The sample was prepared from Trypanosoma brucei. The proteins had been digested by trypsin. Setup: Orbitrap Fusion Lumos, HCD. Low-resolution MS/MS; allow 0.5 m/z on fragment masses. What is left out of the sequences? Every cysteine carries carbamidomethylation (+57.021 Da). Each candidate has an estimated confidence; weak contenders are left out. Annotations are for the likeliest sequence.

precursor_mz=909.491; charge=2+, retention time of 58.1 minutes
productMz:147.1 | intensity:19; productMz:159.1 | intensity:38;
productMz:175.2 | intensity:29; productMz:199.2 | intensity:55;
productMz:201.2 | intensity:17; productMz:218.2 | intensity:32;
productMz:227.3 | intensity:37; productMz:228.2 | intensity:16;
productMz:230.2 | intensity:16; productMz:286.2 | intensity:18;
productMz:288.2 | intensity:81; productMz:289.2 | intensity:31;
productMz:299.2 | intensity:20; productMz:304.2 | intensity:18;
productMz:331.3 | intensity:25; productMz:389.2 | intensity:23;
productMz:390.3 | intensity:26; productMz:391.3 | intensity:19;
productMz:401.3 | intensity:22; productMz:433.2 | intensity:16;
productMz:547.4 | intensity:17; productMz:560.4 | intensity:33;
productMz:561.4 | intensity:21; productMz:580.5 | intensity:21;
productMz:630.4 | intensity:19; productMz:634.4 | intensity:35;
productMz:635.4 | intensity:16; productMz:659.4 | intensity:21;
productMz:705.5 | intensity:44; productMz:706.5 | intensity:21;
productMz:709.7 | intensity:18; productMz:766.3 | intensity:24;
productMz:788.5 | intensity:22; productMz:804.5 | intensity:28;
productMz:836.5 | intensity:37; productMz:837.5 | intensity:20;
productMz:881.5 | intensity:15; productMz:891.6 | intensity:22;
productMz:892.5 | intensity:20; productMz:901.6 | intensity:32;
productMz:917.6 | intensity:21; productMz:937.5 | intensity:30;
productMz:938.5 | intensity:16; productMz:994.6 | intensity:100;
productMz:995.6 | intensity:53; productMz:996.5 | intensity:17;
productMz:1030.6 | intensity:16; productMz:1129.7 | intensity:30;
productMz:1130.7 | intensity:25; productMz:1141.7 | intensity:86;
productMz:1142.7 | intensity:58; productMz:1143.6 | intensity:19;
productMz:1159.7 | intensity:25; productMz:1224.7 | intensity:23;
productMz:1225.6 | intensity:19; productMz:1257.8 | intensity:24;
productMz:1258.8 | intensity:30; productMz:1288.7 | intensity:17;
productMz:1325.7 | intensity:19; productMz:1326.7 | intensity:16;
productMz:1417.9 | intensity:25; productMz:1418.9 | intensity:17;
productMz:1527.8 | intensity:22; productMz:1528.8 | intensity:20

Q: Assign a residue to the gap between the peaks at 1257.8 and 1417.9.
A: The gap is 160.1, which matches cysteine (C) with carbamidomethylation, residue mass 160.0.

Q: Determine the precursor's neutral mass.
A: With 1.00728 as the proton mass, (m/z − 1.00728) × 2 = 1816.967 Da.

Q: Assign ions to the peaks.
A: 147.1 = y_1, 218.2 = y_2, 331.3 = y_3, 560.4 = y_5, 659.4 = y_6, 788.5 = y_7, 901.6 = y_8, 1129.7 = y_10, 1257.8 = y_11, 1417.9 = y_12, 709.7 = y_12^2, 159.1 = b_2, 288.2 = b_3, 401.3 = b_4, 561.4 = b_5, 804.5 = b_7, 917.6 = b_8, 1030.6 = b_9, 1159.7 = b_10, 580.5 = b_10^2, 1258.8 = b_11, 836.5 = b_15^2, 201.2 = y_2-NH3, 1141.7 = b_10-H2O, 1130.7 = y_10 M+1, 1142.7 = b_10-H2O M+1, 1418.9 = y_12 M+1

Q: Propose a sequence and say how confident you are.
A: SAELCKDILEVTQIAK 0.99

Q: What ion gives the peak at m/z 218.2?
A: The m/z 218.2 peak is y_2, meaning the last 2 residues (AK), charge 1+.